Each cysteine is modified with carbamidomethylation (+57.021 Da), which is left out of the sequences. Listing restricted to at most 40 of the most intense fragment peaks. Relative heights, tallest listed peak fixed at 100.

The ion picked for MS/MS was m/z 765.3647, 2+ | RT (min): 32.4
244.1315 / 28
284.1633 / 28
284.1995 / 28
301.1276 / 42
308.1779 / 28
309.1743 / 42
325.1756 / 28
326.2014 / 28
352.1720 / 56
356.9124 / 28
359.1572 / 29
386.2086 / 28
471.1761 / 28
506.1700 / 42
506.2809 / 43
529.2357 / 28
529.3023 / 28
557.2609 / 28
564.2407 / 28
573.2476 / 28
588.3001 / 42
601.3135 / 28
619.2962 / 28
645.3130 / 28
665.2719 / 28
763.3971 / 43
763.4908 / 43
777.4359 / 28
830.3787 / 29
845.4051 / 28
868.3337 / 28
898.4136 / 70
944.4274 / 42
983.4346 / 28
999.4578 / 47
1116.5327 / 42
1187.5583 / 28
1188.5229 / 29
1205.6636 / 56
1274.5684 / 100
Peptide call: AALSTSTYTEQETK (fairly high)
Molecular formula: C64H104N16O27 | Precursor error: -7.1 ppm | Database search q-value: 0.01 | Source protein: Plectin b (LOC110489723, A0A8C7TCW0) | Organism: Oncorhynchus mykiss | Precursor neutral mass: 1528.715 Da
Peaks accounted for: 1274.57 y11 | 898.41 y7 | 999.46 y8 | 1187.56 y10

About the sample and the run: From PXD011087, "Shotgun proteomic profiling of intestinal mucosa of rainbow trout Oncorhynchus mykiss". This one is from Oncorhynchus mykiss. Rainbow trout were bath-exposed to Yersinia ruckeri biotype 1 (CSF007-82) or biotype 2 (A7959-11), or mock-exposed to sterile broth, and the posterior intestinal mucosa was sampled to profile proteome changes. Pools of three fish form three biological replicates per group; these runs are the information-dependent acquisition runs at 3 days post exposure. The sample: material: posterior intestinal mucosa; treatment: mock exposure (sterile tryptic soya broth); time: 3 days post exposure; extract: FASP tryptic digest. Digestion was done with trypsin. The experiment used TripleTOF 5600 as its mass spectrometer.